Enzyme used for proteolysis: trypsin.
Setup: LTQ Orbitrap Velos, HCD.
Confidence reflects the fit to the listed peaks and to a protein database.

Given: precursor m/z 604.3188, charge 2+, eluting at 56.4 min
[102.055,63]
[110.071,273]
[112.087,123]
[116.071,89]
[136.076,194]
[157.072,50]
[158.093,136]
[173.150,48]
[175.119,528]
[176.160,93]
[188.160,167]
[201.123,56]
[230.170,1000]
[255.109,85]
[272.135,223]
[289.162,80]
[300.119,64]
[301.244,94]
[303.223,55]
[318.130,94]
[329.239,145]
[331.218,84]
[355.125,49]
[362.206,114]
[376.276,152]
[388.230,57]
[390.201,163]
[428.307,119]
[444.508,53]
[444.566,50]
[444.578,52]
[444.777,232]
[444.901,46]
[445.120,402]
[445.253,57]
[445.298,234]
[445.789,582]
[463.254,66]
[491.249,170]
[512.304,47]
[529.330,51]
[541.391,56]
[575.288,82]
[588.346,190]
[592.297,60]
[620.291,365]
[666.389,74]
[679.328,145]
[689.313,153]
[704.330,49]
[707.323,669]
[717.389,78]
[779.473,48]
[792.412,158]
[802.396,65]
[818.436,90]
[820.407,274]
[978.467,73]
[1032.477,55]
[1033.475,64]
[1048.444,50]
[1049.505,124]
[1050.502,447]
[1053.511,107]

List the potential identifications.
  (+229.16)-C(+57.02)TESLVNR (firm)

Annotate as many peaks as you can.
immonium E (102.06) | immonium R-NH3 (112.09) | y1-NH3 (158.09) | y1 (175.12) | tag ion (230.17) | y2-NH3 (272.14) | y2 (289.16) | internal TES-H2O (300.12) | internal TES (318.13) | a1 (362.21) | y3 (388.23) | b1 (390.20) | a2 (463.25) | b2 (491.25) | y5 (588.35) | a3 (592.30) | b3 (620.29) | a4 (679.33) | b4-H2O (689.31) | b4 (707.32) | y6 (717.39) | a5 (792.41) | b5-H2O (802.40) | y7 (818.44) | b5 (820.41)

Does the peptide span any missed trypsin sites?
Count: 0.

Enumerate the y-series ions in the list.
y1, y2, y3, y5, y6 and y7.